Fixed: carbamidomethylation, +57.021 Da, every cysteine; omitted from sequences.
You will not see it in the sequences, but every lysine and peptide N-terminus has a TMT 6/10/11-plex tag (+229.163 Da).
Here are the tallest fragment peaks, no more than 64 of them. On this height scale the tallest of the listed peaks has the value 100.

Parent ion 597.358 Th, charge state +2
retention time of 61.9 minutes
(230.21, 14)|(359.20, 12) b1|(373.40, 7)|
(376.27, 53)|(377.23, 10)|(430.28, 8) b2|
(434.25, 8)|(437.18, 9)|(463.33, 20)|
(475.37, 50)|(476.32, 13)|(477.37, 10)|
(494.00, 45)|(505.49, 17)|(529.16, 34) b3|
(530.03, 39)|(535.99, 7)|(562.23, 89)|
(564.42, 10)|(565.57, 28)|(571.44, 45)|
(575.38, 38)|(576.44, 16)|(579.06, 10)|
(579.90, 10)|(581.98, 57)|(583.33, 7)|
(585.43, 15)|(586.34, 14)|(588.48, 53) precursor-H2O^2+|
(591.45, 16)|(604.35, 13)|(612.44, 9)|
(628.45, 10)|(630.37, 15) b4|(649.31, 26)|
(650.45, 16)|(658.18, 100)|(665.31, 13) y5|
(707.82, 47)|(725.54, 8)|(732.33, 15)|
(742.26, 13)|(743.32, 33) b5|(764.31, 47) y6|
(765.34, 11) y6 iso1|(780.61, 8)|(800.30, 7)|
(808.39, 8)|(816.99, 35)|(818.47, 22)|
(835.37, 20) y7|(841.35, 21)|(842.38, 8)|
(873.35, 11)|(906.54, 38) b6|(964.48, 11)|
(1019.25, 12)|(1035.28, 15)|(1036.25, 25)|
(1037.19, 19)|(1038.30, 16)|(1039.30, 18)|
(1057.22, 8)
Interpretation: EAVTLYLR
Conf.: 99%
Molecular formula: C52[13C]4H93N12[15N]O15; Calculated monoisotopic mass: 1192.7019 Da; Cleavages seen: 6 of 7; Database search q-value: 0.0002; Precursor neutral mass: 1192.701 Da

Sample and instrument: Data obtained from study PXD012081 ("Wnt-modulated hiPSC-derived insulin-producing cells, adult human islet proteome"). The sample was prepared from Homo sapiens. Experimental condition: run type: fraction series; material: hiPSC-derived pancreatic endocrine cells and adult pancreatic islets (mixed in TMT pool); extract: basic pH reversed-phase peptide fraction. The peptides result from digestion with trypsin. MS/MS on Orbitrap Fusion, fragmentation by CID. Low-resolution MS/MS; allow 0.5 m/z on fragment masses.